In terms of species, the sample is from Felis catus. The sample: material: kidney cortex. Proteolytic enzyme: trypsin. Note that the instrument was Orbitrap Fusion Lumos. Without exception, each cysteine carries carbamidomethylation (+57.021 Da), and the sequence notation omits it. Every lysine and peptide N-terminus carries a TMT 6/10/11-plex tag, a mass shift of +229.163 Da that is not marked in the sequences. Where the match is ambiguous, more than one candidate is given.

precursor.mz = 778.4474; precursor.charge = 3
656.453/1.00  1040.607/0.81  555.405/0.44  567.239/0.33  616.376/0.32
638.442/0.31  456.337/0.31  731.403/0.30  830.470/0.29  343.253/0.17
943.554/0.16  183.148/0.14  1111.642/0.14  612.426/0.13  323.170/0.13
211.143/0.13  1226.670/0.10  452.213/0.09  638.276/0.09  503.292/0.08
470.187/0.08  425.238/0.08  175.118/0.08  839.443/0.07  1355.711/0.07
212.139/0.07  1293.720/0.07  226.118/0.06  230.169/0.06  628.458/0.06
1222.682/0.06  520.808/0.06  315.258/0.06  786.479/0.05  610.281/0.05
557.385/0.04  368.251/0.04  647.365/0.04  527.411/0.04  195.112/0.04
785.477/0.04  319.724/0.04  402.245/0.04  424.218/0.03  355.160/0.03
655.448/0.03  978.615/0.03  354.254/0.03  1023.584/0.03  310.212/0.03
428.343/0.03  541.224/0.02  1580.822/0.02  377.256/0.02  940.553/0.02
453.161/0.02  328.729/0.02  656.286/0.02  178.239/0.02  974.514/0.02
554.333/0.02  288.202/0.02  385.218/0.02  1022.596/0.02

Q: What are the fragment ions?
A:
y1 +R 175.12
y2 +I 288.20
y3 +N 402.25
y4 +T 503.29
y5 +I 616.38
y6 +D 731.40
y7 +V 830.47
y8 +L 943.55
y9 +P 1040.61
y9^2 520.81
y10 +A 1111.64
y11 +D 1226.67
y12 +E 1355.71
y14 +PQ 1580.82
y15^2 +P 839.44
b1 +I 343.25
b2 +L 456.34
b3 +V 555.41
b4 +T 656.45
b7 +PPQ 978.62
b9 +ED 1222.68
b10 +A 1293.72
y3-NH3 385.22
y9-H2O 1022.60
y9-NH3 1023.58
b4-H2O 638.44
a1 315.26
a2 428.34
a3 527.41
a4 628.46
internal-PL-CO 183.15
internal-PP 195.11
internal-PL 211.14
internal-PQ 226.12
internal-PLV 310.21
internal-PPQ 323.17
internal-PQE 355.16
internal-TPPQ 424.22
internal-PLVD 425.24
internal-PPQE 452.21
internal-PQED 470.19
internal-PQEDA 541.22
internal-PPQED 567.24
internal-PPQEDA 638.28
cleaved tag 230.17

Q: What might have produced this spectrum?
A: ILVTPPQEDAPLVDITNIR
Estimated probability: 99%
Close rivals: none in contention

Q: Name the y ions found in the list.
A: y1, y2, y3, y4, y5, y6, y7, y8, y9, y10, y11, y12, y14 and y15.

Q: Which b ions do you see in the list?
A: b1, b2, b3, b4, b7, b9 and b10.

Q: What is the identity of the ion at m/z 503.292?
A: Peak at m/z 503.292, assigned y4: the last 4 residues (TNIR), charge 1+.

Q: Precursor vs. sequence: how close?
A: The mass error is -0.1 ppm, as the calculated m/z is 778.4474.